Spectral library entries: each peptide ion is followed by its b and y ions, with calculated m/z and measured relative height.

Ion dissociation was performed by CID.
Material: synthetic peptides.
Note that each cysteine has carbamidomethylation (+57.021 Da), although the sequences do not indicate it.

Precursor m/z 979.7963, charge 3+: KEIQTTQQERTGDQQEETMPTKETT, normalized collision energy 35
351.195	10	b6²⁺
371.229	30	b3
478.251	50	y4
583.766	10	y10²⁺
621.826	50	b10²⁺
672.349	20	b11²⁺
676.351	280	y6
701.383	20	b6
758.374	629	b13²⁺
807.392	70	y7
822.403	50	b14²⁺
829.441	20	b7
886.432	100	b15²⁺
908.439	60	y8
926.423	120	y16²⁺
950.953	130	b16²⁺
957.500	30	b8
990.944	10	y17²⁺
1015.475	140	b17²⁺
1037.482	50	y9
1054.974	20	y18²⁺
1065.999	170	b18²⁺
1086.543	60	b9
1119.003	40	y19²⁺
1131.519	999	b19²⁺
1166.525	40	y10
1169.527	140	y20²⁺
1180.045	30	b20²⁺
1220.051	210	y21²⁺
1230.569	240	b21²⁺
1242.644	10	b10
1284.080	140	y22²⁺
1294.583	160	y11
1340.622	330	y23²⁺
1359.138	30	b23²⁺
1405.143	430	y24²⁺
1409.662	10	b24²⁺
1422.642	110	y12
1515.740	30	b13

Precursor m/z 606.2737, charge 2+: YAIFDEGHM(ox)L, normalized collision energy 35
235.108	407	b2
279.137	23	y2
348.192	279	b3
359.147	12	y6²⁺
416.196	70	y3
432.681	35	y7²⁺
467.209	174	b8²⁺
473.218	197	y4
489.223	360	y8²⁺
495.260	186	b4
524.742	23	y9²⁺
540.726	418	b9²⁺
602.260	35	y5
610.287	105	b5
717.287	523	y6
739.330	58	b6
796.351	23	b7
864.356	999	y7
933.410	35	b8
977.440	488	y8
1048.477	35	y9
1080.446	12	b9

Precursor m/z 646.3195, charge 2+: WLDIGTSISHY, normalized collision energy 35
300.171	290	b2
319.140	40	y2
406.172	130	y3
415.198	380	b3
439.224	10	y8²⁺
496.738	10	y9²⁺
519.256	130	y4
528.282	230	b4
553.280	10	y10²⁺
555.783	380	b10²⁺
585.303	100	b5
606.288	230	y5
686.351	70	b6
707.336	160	y6
764.357	869	y7
773.383	80	b7
877.441	310	y8
886.467	40	b8
973.499	10	b9
992.468	999	y9
1105.552	50	y10
1110.558	100	b10